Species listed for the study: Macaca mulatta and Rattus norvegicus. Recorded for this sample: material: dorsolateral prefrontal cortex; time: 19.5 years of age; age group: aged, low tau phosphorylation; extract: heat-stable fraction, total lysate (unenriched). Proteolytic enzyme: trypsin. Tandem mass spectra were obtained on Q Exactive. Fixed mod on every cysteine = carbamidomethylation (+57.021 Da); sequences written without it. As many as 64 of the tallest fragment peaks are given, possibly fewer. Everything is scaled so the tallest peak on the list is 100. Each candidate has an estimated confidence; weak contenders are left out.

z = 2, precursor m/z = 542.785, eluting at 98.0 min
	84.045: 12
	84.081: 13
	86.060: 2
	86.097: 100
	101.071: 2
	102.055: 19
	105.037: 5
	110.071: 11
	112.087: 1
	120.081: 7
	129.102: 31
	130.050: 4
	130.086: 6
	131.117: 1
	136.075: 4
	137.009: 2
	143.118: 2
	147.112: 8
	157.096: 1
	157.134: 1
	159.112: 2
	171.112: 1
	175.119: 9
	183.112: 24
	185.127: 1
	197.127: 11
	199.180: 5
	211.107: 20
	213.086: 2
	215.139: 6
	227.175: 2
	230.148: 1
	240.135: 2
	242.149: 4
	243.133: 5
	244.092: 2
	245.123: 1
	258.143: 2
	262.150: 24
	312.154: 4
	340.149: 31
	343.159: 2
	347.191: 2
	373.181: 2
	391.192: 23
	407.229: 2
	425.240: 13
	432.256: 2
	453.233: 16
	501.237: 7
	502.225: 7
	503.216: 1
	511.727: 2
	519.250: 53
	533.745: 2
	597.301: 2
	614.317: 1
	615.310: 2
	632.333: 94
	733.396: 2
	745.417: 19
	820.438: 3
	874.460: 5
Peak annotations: 175.12 is y_1 +R; 262.15 is y_2 +S; 391.19 is y_3 +E; 519.25 is y_4 +Q; 632.33 is y_5 +L; 745.42 is y_6 +I; 874.46 is y_7 +E; 211.11 is b_2 +[Gln->pyro-Glu]-QV; 340.15 is b_3 +E; 453.23 is b_4 +I; 245.12 is y_2-NH3; 373.18 is y_3-H2O; 501.24 is y_4-H2O; 502.23 is y_4-NH3; 615.31 is y_5-NH3; 84.05 is a_1; 183.11 is a_2; 312.15 is a_3; 425.24 is a_4; 199.18 is IL-CO internal; 215.14 is EI-CO internal; 227.18 is IL internal; 242.15 is LQ internal; 243.13 is EI internal; 86.10 is imm. L/I; 101.07 is imm. Q; 102.06 is imm. E; 112.09 is imm. R-NH3
What it could be:
1. [Gln->pyro-Glu]-QVEILQESR 0.99
Share of listed intensity explained: 78% | Residues whose order the peaks leave open: Q1-V2